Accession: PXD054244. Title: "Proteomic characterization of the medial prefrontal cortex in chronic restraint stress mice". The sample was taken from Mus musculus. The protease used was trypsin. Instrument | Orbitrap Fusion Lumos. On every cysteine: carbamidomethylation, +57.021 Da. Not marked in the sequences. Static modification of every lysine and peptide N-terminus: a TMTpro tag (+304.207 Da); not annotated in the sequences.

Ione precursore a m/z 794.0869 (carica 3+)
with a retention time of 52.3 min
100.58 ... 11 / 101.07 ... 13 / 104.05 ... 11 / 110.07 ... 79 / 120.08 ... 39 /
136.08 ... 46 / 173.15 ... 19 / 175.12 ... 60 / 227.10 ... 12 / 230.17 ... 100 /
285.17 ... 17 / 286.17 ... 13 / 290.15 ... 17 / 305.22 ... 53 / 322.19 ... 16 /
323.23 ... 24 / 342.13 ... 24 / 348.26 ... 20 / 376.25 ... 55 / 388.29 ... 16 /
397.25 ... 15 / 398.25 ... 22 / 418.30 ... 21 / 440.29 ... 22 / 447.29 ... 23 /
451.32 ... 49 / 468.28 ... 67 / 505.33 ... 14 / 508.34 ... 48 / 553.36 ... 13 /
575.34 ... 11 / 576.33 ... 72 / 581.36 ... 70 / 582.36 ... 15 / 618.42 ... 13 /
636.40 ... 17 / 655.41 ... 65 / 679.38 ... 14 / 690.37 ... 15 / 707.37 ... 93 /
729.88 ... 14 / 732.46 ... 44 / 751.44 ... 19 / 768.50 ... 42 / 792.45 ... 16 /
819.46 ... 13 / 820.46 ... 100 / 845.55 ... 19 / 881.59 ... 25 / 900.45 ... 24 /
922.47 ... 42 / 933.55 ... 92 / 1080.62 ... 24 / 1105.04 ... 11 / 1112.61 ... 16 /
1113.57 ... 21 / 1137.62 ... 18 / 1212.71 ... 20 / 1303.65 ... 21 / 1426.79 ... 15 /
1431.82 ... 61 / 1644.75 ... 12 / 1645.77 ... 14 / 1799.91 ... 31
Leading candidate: YLPEDFMESLKEDR
Certainty: 90%
Alternative assignments: none
Formula: C94[13C]14H168N20[15N]4O33S
Calculated monoisotopic mass: 2379.2277 Da
Mass error: +4.7 ppm
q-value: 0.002
Protein: Protein-tyrosine kinase 2-beta (Ptk2b, Q9QVP9)
Observed mass: 2379.239 Da
Assignments: 104.05 (imm. M), 120.08 (imm. F), 136.08 (imm. Y), 175.12 (y1), 290.15 (y2), 305.22 (cleaved tag), 342.13 (PED internal), 440.29 (a1), 468.28 (b1), 553.36 (a2), 581.36 (b2), 729.88 (y9++), 900.45 (y12++), 922.47 (b5), 1799.91 (y12)
Further peaks fit a co-eluting peptide: AAEMLLFGK [z=2] - 451.32 (y1), 508.34 (y2), 576.33 (b3), 655.41 (y3), 707.37 (b4), 768.50 (y4), 820.46 (b5), 881.59 (y5), 933.55 (b6), 1212.71 (y8)